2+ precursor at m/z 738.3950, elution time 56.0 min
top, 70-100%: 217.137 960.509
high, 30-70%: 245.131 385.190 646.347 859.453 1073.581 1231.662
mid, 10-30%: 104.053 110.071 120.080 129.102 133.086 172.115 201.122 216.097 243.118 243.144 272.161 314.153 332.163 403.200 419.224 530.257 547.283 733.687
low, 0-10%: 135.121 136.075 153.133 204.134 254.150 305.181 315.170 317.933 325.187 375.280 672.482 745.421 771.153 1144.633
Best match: MLSAITNVVQNTGK
Conf.: 0.99
Modifications: none | Calculated mass: 1474.7814 Da | Bond coverage: 11 of 13 | Protein: Protein NOXP20 (FAM114A1, Q8IWE2) | Protein positions: 208-221 | Neutral mass: 1474.775 Da | Order not shown by the fragments: M1-L2, G13-K14
Peak identities: [(204.134, "y2"), (305.181, "y3"), (419.224, "y4"), (547.283, "y5"), (646.347, "y6"), (745.421, "y7"), (859.453, "y8"), (960.509, "y9"), (1144.633, "y11"), (1231.662, "y12"), (245.131, "b2"), (332.163, "b3"), (403.200, "b4"), (129.102, "y1-H2O"), (530.257, "y5-NH3"), (314.153, "b3-H2O"), (385.190, "b4-H2O"), (217.137, "a2"), (201.122, "int(LS)"), (216.097, "int(TN)"), (254.150, "int(LSA-H2O)"), (272.161, "int(LSA)"), (104.053, "imm. M")]

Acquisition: The sample material stems from Homo sapiens. Method used for fragmentation: HCD.